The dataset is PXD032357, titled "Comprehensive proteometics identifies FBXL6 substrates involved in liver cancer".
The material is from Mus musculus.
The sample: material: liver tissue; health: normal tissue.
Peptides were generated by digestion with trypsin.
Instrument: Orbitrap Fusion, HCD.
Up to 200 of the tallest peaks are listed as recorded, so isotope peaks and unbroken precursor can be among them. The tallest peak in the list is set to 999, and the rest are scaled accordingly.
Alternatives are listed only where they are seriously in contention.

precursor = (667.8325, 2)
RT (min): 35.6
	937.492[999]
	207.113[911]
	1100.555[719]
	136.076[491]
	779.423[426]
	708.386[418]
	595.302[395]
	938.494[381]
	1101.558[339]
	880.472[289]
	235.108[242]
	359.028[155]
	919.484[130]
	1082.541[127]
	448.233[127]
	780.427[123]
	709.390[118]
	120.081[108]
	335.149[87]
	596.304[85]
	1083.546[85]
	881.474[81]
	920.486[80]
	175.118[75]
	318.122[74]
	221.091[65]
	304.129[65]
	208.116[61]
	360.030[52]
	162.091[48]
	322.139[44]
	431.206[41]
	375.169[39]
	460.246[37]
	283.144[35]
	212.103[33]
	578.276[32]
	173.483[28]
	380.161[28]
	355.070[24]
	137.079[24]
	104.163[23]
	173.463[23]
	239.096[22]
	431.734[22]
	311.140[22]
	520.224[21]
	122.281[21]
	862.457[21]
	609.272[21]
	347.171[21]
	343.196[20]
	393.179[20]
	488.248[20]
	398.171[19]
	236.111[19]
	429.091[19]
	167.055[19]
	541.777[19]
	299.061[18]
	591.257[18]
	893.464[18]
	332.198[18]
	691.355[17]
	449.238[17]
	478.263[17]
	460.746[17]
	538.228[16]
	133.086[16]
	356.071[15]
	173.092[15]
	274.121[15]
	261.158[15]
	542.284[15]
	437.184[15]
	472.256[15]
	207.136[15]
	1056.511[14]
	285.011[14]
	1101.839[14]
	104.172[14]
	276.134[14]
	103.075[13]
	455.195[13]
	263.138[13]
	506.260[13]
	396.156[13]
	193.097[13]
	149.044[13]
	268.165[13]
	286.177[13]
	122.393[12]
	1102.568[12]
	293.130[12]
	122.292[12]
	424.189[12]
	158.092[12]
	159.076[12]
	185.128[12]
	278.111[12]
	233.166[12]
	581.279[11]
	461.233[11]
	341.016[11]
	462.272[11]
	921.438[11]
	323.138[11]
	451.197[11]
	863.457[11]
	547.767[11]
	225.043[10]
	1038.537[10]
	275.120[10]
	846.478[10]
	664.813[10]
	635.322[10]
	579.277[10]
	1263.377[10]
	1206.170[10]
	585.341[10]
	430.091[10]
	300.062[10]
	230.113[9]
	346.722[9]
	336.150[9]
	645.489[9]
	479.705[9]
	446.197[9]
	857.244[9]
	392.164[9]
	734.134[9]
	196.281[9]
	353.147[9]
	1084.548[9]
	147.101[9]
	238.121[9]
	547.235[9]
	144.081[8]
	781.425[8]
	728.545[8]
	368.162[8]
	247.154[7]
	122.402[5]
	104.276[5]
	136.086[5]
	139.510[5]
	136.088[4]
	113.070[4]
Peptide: SFYGTALFLC[Carbamidomethyl]R [confident]
Molecular formula: C62H91N15O16S | Calculated mass: 1333.6489 Da | Mass error: +1.2 ppm | Share of listed intensity explained: 87% | Cleavages seen: 9 of 10 | Protein match: Fatty acid synthase (Fasn, P19096) | Species: Mus musculus | Neutral mass: 1333.650 Da
Interpreted peaks: 175.118 [y1+], 335.149 [y2+], 448.233 [y3+], 595.302 [y4+], 708.386 [y5+], 779.423 [y6+], 880.472 [y7+], 937.492 [y8+], 1100.555 [y9+], 235.108 [b2+], 398.171 [b3+], 455.195 [b4+], 158.092 [y1-NH3+], 318.122 [y2-NH3+], 431.206 [y3-NH3+], 578.276 [y4-NH3+], 691.355 [y5-NH3+], 862.457 [y7-H2O+], 431.734 [y7-H2O++], 919.484 [y8-H2O+], 460.246 [y8-H2O++], 1082.541 [y9-H2O+], 541.777 [y9-H2O++], 380.161 [b3-H2O+], 437.184 [b4-H2O+], 538.228 [b5-H2O+], 609.272 [b6-H2O+], 207.113 [a2+], 159.076 [internal-GT], 173.092 [internal-TA], 185.128 [internal-AL], 193.097 [internal-YG-CO], 212.103 [internal-GTA-H2O], 221.091 [internal-YG], 230.113 [internal-GTA], 233.166 [internal-LF-CO], 261.158 [internal-LF], 268.165 [internal-TAL-H2O], 274.121 [internal-LC[Carbamidomethyl]], 283.144 [internal-FY-CO], 286.177 [internal-TAL], 304.129 [internal-YGT-H2O], 311.140 [internal-FY], 322.139 [internal-YGT], 332.198 [internal-ALF], 343.196 [internal-GTAL], 368.162 [internal-FYG], 393.179 [internal-YGTA], 120.081 [imm(F)], 136.076 [imm(Y)], 137.079 [imm(Y) iso1], 208.116 [a2+ iso1], 236.111 [b2+ iso1], 336.150 [y2+ iso1], 449.238 [y3+ iso1], 460.746 [y8-H2O++ iso1], 542.284 [y9-H2O++ iso1], 579.277 [y4-NH3+ iso1], 596.304 [y4+ iso1], 709.390 [y5+ iso1], 780.427 [y6+ iso1], 781.425 [y6+ iso2], 863.457 [y7-H2O+ iso1], 881.474 [y7+ iso1], 920.486 [y8-H2O+ iso1], 938.494 [y8+ iso1], 1083.546 [y9-H2O+ iso1], 1084.548 [y9-H2O+ iso2], 1101.558 [y9+ iso1], 1102.568 [y9+ iso2]